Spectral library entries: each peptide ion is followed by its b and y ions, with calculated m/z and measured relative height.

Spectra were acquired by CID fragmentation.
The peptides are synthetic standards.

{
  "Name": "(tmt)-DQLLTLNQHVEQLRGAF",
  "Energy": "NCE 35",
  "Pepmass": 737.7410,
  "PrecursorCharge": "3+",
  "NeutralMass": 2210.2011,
  "msms": [[237.12, 17, "y2"], [345.20, 103, "b1"], [346.20, 34, "y6^2"], [450.25, 138, "y4"], [460.25, 17, "y8^2"], [473.26, 86, "b2"], [528.78, 276, "y9^2"], [563.33, 138, "y5"], [586.34, 241, "b3"], [592.81, 17, "y10^2"], [646.86, 741, "b9^2"], [649.83, 138, "y11^2"], [691.39, 259, "y6"], [696.40, 517, "b10^2"], [699.42, 362, "b4"], [706.38, 224, "y12^2"], [756.90, 86, "y13^2"], [760.92, 276, "b11^2"], [800.47, 345, "b5"], [813.44, 34, "y14^2"], [820.43, 1000, "y7"], [824.95, 138, "b12^2"], [869.98, 34, "y15^2"], [881.49, 172, "b13^2"], [913.56, 190, "b6"], [919.50, 845, "y8"], [934.01, 52, "y16^2"], [959.54, 34, "b14^2"], [1023.57, 69, "b16^2"], [1027.60, 414, "b7"], [1056.56, 396, "y9"], [1155.66, 396, "b8"], [1184.62, 69, "y10"], [1298.66, 103, "y11"]]
}

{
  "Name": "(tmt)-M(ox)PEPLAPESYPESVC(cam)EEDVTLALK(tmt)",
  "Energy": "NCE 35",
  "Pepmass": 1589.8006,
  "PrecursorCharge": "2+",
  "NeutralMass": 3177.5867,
  "msms": [[489.36, 200, "y2"], [560.40, 400, "y3"], [603.30, 300, "b3"], [673.48, 200, "y4"], [774.53, 300, "y5"], [813.44, 300, "b5"], [873.60, 700, "y6"], [884.47, 700, "b6"], [988.62, 200, "y7"], [1110.57, 200, "b8"], [1117.67, 300, "y8"], [1197.60, 100, "b9"], [1246.71, 200, "y9"], [1360.67, 400, "b10"], [1401.70, 600, "y23^2"], [1406.74, 500, "y10"], [1505.81, 200, "y11"], [1592.84, 200, "y12"], [1818.94, 1000, "y14"], [1982.00, 100, "y15"]]
}

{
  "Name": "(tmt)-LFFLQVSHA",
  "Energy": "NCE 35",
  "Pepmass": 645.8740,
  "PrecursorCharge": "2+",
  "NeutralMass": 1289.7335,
  "msms": [[207.11, 70, "y4^2"], [227.11, 268, "y2"], [271.14, 28, "y5^2"], [314.15, 423, "y3"], [343.25, 507, "b1"], [401.22, 56, "y7^2"], [413.21, 239, "y4"], [474.75, 85, "y8^2"], [490.32, 310, "b2"], [541.27, 141, "y5"], [601.35, 1000, "b8^2"], [654.36, 99, "y6"], [750.48, 465, "b4"], [801.43, 56, "y7"], [878.53, 901, "b5"], [948.49, 578, "y8"], [977.60, 916, "b6"], [1064.63, 972, "b7"]]
}

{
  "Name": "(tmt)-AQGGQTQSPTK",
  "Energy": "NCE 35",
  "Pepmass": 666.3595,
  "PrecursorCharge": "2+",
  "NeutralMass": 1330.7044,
  "msms": [[248.16, 90, "y2"], [301.21, 20, "b1"], [331.18, 20, "y6^2"], [345.21, 510, "y3"], [423.72, 70, "y8^2"], [429.27, 80, "b2"], [432.25, 330, "y4"], [452.23, 60, "y9^2"], [486.29, 130, "b3"], [516.26, 40, "y10^2"], [543.31, 180, "b4"], [560.30, 110, "y5"], [671.37, 210, "b5"], [772.42, 210, "b6"], [789.41, 90, "y7"], [846.43, 20, "y8"], [900.47, 550, "b7"], [903.45, 150, "y9"], [987.51, 1000, "b8"], [1031.51, 70, "y10"], [1084.56, 20, "b9"], [1185.61, 90, "b10"]]
}

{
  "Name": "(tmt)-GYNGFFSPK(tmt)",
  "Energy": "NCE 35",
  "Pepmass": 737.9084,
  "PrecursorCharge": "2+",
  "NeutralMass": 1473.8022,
  "msms": [[287.19, 80, "b1"], [376.28, 410, "y1"], [450.26, 130, "b2"], [473.33, 1000, "y2"], [560.36, 400, "y3"], [564.30, 260, "b3"], [621.32, 170, "b4"], [707.43, 310, "y4"], [768.39, 370, "b5"], [854.50, 110, "y5"], [911.52, 230, "y6"], [915.46, 430, "b6"], [1002.49, 670, "b7"], [1025.56, 200, "y7"], [1099.54, 90, "b8"], [1188.63, 60, "y8"]]
}

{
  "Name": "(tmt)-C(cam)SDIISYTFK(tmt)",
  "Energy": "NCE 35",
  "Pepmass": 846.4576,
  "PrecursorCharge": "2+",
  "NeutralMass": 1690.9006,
  "msms": [[376.28, 190, "y1"], [390.20, 80, "b1"], [477.23, 70, "b2"], [494.29, 10, "y6^2"], [523.34, 150, "y2"], [550.83, 10, "y7^2"], [592.26, 1000, "b3"], [608.34, 40, "y8^2"], [624.39, 290, "y3"], [651.86, 20, "y9^2"], [705.34, 350, "b4"], [787.46, 260, "y4"], [818.43, 560, "b5"], [874.49, 540, "y5"], [905.46, 170, "b6"], [987.57, 260, "y6"], [1068.52, 80, "b7"], [1100.66, 770, "y7"], [1169.57, 110, "b8"], [1215.68, 110, "y8"], [1302.71, 170, "y9"], [1316.64, 60, "b9"]]
}

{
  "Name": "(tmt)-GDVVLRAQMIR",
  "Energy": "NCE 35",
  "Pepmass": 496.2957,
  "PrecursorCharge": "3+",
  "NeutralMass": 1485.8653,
  "msms": [[175.12, 100, "y1"], [288.20, 20, "y2"], [387.72, 20, "y6^2"], [402.22, 450, "b2"], [419.24, 40, "y3"], [435.27, 140, "b6^2"], [444.27, 40, "y7^2"], [470.79, 30, "b7^2"], [501.29, 60, "b3"], [534.82, 230, "b8^2"], [543.33, 1000, "y9^2"], [547.30, 50, "y4"], [600.36, 640, "b4"], [618.34, 160, "y5"], [656.88, 450, "b10^2"], [713.44, 50, "b5"], [1199.68, 10, "b9"]]
}

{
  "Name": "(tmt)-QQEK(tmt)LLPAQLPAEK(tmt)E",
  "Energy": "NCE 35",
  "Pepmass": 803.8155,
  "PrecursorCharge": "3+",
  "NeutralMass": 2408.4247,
  "msms": [[358.23, 20, "b1"], [401.73, 40, "y5^2"], [458.27, 10, "y6^2"], [486.29, 130, "b2"], [505.32, 140, "y2"], [543.34, 410, "b5^2"], [599.88, 1000, "b6^2"], [606.35, 30, "y9^2"], [615.33, 50, "b3"], [634.36, 70, "y3"], [648.41, 50, "b7^2"], [683.93, 160, "b8^2"], [705.40, 70, "y4"], [747.96, 500, "b9^2"], [853.02, 10, "b11^2"], [888.54, 20, "b12^2"], [898.06, 40, "y12^2"], [915.53, 120, "y6"], [953.06, 60, "b13^2"], [962.58, 10, "y13^2"], [972.59, 20, "b4"], [1026.61, 80, "y14^2"], [1043.59, 50, "y7"], [1085.67, 60, "b5"], [1114.63, 30, "y8"], [1198.76, 200, "b6"], [1211.68, 480, "y9"], [1324.77, 20, "y10"], [1494.90, 10, "b9"], [1607.99, 20, "b10"]]
}